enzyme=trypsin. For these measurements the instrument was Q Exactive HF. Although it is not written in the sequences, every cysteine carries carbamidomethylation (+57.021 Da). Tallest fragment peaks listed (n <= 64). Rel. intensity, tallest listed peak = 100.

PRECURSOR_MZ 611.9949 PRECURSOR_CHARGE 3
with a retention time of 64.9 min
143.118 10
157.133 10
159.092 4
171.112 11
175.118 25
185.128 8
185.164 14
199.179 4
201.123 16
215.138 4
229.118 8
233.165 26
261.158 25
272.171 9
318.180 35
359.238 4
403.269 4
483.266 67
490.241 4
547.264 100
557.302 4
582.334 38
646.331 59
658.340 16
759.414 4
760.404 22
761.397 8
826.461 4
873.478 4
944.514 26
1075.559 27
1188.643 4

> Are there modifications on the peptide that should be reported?
Yes. On the peptide: oxidation on M15.

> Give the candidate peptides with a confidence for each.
{"KVFDGVNLAMLVGAM[Oxidation]PR": "secure"}

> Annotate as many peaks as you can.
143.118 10 ?
157.133 10 int LA-CO
159.092 4 ?
171.112 11 ?
175.118 25 y1
185.128 8 int LA
185.164 14 ?
199.179 4 ?
201.123 16 ?
215.138 4 ?
229.118 8 ?
233.165 26 ?
261.158 25 ?
272.171 9 y2
318.180 35 ?
359.238 4 ?
403.269 4 ?
483.266 67 y5-CH4SO
490.241 4 y4
547.264 100 y5
557.302 4 ?
582.334 38 y6-CH4SO
646.331 59 y6
658.340 16 ?
759.414 4 y7
760.404 22 b7
761.397 8 ?
826.461 4 y8-CH4SO
873.478 4 b8
944.514 26 b9
1075.559 27 b10
1188.643 4 b11

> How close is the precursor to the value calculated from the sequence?
The theoretical m/z is 611.9953, which gives an error of -0.7 ppm.

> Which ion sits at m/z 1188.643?
Peak m/z 1188.643 -> b11: the first 11 residues (KVFDGVNLAML), charge 1+.

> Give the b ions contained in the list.
b7, b8, b9, b10 and b11.